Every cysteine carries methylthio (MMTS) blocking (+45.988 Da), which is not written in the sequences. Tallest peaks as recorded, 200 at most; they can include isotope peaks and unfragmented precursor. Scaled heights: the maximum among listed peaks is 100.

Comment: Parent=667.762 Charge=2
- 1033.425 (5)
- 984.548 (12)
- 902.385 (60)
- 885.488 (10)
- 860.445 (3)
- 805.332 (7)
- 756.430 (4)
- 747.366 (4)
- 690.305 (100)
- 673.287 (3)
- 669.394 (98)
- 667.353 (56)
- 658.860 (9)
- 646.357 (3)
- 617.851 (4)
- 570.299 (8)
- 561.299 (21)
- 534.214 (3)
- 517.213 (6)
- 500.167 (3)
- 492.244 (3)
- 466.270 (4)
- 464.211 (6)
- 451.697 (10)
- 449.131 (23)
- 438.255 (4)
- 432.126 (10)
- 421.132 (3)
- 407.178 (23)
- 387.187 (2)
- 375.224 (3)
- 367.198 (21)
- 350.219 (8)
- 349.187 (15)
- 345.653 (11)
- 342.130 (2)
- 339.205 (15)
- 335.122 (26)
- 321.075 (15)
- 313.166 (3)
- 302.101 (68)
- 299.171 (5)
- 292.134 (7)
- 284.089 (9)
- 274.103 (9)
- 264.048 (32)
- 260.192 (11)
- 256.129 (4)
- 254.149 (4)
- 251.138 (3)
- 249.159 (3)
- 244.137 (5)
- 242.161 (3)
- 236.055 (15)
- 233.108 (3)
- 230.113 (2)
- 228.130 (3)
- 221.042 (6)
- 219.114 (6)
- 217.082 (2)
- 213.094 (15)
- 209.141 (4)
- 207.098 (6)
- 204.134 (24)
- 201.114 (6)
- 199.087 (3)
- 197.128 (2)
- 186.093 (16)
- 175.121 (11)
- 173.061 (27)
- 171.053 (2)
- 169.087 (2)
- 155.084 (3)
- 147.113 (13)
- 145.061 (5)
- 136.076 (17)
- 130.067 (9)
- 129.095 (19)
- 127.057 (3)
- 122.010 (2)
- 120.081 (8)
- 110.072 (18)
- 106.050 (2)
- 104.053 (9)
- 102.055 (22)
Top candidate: DGEMPDPEDSSR
Conf.: very high, 99%
Other possibilities: none found
Mods: none | Chemical formula: C51H79N15O25S | Explained intensity: 34% | Cleavages seen: 7 of 11 | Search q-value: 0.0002 | Precursor neutral mass: 1333.509 Da | Order not shown by the fragments: D1-E3, P7-E8
Annotation:
690.305,y6
302.101,b3
902.385,y8
102.055,Imm-E
349.187,y3
345.653,y6++
175.121,y1
451.697,y8++
284.089,b3-H2O
104.053,Imm-M
274.103,a3
805.332,y7
464.211,y4
517.213,y9++
1033.425,y9
145.061,a2
244.137,y2-H2O
673.287,y6-NH3
342.130,internal-DPE

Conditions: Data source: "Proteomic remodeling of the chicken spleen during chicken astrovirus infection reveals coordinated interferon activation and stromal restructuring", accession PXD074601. Sample source (organism): Gallus gallus. Sample conditions: strain: specific-pathogen-free White Leghorn; material: spleen; time: 4 days post-infection. Proteins were digested with trypsin. The experiment used Q Exactive as its mass spectrometer.